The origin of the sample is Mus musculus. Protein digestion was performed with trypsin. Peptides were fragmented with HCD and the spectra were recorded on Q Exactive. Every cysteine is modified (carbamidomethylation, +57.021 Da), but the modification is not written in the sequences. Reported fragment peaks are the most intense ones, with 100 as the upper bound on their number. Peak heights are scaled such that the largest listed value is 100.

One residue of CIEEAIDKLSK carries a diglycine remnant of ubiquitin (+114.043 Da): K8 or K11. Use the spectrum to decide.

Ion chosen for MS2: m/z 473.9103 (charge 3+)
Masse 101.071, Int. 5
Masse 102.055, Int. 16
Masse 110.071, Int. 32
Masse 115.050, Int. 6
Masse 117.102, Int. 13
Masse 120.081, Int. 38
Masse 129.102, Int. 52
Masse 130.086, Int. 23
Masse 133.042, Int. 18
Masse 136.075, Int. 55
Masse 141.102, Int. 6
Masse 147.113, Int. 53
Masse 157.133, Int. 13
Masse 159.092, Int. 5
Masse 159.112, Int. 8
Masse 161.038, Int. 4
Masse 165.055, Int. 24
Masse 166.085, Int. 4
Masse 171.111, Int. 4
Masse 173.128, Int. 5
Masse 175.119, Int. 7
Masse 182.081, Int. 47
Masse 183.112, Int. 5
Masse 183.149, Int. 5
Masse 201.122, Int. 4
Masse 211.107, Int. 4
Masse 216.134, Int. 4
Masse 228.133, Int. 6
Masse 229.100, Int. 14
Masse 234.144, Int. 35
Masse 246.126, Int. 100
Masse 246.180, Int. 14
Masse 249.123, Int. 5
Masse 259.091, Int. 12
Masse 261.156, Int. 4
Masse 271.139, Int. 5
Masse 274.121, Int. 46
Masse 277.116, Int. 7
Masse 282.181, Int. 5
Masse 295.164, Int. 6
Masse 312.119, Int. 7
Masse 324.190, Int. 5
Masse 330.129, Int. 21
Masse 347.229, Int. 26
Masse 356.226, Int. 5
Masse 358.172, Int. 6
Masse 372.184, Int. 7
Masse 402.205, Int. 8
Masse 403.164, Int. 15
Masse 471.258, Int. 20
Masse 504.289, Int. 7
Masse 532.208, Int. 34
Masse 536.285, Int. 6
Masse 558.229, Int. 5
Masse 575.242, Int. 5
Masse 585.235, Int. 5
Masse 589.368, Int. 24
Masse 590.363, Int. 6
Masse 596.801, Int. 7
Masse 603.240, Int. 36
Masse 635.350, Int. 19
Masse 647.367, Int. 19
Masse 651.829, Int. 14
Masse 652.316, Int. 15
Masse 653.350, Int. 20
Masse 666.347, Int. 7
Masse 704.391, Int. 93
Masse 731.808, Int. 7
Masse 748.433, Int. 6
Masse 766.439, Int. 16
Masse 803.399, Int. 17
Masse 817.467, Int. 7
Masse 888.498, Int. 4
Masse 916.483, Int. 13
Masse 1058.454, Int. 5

site: K8 | peptide: CIEEAIDK[+114.0429]LSK. On the basis of y1+ at 147.113, y2+ at 234.144 and y3+ at 347.229, the site that fits is K8, not K11.

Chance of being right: 0.99
Fragment annotation: 246.13 [a2+]; 704.39 [y5+]; 147.11 [y1+]; 129.10 [y1-H2O+]; 274.12 [b2+]; 603.24 [b5+]; 234.14 [y2+]; 532.21 [b4+]; 347.23 [y3+]; 589.37 [y4+]; 130.09 [y1-NH3+]; 330.13 [internal EEA]; 471.26 [internal IDK[+114.0429]]; 133.04 [a1+]; 102.06 [imm. E]; 403.16 [b3+]; 259.09 [internal EE]; 312.12 [internal EEA-H2O]; 817.47 [y6+]; 358.17 [internal DK[+114.0429]]; 585.24 [b5-H2O+]; 183.11 [internal LS-H2O]; 356.23 [internal K[+114.0429]L]; 173.13 [internal LS-CO]; 216.13 [y2-H2O+]; 201.12 [internal LS]